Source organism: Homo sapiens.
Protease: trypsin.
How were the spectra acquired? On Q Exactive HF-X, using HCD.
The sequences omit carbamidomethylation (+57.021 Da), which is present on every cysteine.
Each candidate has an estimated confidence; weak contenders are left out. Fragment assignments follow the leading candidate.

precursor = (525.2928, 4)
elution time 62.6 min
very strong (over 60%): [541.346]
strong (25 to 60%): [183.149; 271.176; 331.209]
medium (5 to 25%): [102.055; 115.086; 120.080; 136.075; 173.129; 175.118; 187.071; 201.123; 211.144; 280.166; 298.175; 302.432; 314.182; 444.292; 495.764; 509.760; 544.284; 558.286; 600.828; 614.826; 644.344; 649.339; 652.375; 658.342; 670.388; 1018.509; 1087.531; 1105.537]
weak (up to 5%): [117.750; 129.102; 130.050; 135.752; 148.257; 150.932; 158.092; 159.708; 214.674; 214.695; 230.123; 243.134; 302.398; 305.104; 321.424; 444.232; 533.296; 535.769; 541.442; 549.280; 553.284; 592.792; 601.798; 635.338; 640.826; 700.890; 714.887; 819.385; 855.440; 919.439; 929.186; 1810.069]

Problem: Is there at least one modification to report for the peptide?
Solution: No modification to report.

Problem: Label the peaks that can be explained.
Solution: 541.35 = y5, 331.21 = y3, 271.18 = y5++, 183.15 = internal PL-CO, 102.06 = imm(E), 444.29 = y4, 175.12 = y1, 211.14 = internal PL, 136.08 = imm(Y), 649.34 = b12-H2O++, 658.34 = b12++, 280.17 = internal PLS-H2O, 670.39 = y6, 614.83 = b11++, 173.13 = a2, 201.12 = b2, 1018.51 = b9, 558.29 = b10++, 509.76 = b9++, 652.38 = y6-H2O, 120.08 = imm(F), 298.18 = internal PLS, 314.18 = y3-NH3, 158.09 = y1-NH3, 714.89 = b13++, 243.13 = internal IE, 855.44 = b8, 549.28 = b10-H2O++

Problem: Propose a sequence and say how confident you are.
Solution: VTFHNKGAYPLSIEPIGVR (prob. 0.99)

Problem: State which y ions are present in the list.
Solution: y1, y3, y4, y5 and y6.